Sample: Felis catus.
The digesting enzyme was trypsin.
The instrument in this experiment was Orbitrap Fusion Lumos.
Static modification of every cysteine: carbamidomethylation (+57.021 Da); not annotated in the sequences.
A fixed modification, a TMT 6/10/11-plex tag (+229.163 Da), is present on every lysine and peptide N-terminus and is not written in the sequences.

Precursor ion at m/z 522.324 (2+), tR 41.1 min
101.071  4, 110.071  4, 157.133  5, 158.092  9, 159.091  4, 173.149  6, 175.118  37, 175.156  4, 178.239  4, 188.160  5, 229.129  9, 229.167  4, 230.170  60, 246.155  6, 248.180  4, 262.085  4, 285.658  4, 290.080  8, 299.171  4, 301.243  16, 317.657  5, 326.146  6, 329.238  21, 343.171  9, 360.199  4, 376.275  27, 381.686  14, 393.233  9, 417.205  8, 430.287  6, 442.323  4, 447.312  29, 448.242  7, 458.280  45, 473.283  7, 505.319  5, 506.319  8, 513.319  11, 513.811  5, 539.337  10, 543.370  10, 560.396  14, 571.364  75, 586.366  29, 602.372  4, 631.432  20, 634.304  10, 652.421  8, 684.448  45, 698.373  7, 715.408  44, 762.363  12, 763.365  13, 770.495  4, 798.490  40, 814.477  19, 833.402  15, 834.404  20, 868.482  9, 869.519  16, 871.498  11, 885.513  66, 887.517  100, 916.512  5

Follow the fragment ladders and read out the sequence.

The precursor at m/z 522.324, charge 2+, has a neutral mass of 1042.633 Da.

Here is the y series, read from the C-terminus and starting from water plus a proton (19.018):
y1 175.118: +156.100 = R
y2 246.155: +71.037 = A
y3 360.199: +114.044 = N
y4 473.283: +113.084 = L/I
y5 586.366: +113.083 = L/I
y6 715.408: +129.042 = E
Taking the last y ion from MH+ leaves 328.23 = V with the terminal +229.16

Series: b; read from: N-terminus; start: a proton (1.007):
b1 329.238: +328.231 = V with the terminal +229.16
b2 458.280: +129.042 = E
b3 571.364: +113.084 = L/I
b4 684.448: +113.084 = L/I
b5 798.490: +114.042 = N
b6 869.519: +71.029 = A
From the last b ion to the whole peptide (MH+ - H2O): 156.11 = R

Match = VEIINAR, mass (calc.) = 1042.634 Da. Note that the steps do not separate L from I.

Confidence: high
Annotation: b3 at 571.364, whole tag at 230.170, b4 at 684.448, b2 at 458.280, y6 at 715.408, b5 at 798.490, y1 at 175.118, y5 at 586.366, b1 at 329.238, a1 at 301.243, b6 at 869.519, p-H2O 2+ at 513.319, a3 at 543.370, y3-NH3 at 343.171, y2-NH3 at 229.129, y1-NH3 at 158.092, y4 at 473.283, y2 at 246.155, a2 at 430.287, p-NH3 2+ at 513.811, y3 at 360.199, a5 at 770.495, int. INA at 299.171